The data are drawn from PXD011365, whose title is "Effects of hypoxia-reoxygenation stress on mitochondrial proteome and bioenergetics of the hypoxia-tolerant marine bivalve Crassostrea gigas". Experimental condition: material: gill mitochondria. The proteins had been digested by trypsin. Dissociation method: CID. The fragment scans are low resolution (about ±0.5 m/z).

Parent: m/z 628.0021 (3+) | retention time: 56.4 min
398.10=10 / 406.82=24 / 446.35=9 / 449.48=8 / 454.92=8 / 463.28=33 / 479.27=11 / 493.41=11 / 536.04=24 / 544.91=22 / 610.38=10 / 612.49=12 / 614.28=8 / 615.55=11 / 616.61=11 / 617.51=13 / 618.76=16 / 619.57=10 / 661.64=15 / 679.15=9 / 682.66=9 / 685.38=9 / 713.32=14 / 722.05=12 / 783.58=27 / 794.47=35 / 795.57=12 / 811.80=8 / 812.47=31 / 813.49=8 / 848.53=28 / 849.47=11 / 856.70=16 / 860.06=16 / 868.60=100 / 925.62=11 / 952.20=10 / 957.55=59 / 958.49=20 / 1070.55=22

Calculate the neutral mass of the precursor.
1880.984 Da, which is the difference m/z − 1.00728 multiplied by 3.

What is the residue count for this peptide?
Number of residues: 16.

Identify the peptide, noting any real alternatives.
VAGKDNQVIYYWQGLK
Posterior probability: 99%

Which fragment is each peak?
{"406.82": "b8²⁺", "463.28": "b9²⁺", "479.27": "y7²⁺", "536.04": "y8²⁺ or b10-H2O²⁺", "544.91": "b10²⁺", "617.51": "b11-H2O²⁺", "685.38": "a7", "713.32": "b7", "783.58": "b13²⁺", "794.47": "y6", "795.57": "y6 13C", "811.80": "b14²⁺", "812.47": "b8", "813.49": "b8 13C", "856.70": "y14²⁺", "868.60": "b15²⁺", "925.62": "b9", "957.55": "y7", "958.49": "y7 13C", "1070.55": "y8"}

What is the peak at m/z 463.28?
m/z 463.28 is labelled b9²⁺, which refers to the first 9 residues (VAGKDNQVI), charge 2+.

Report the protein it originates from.
Villin-1 (CGI_10025594, K1RGK4), residues 434 to 449.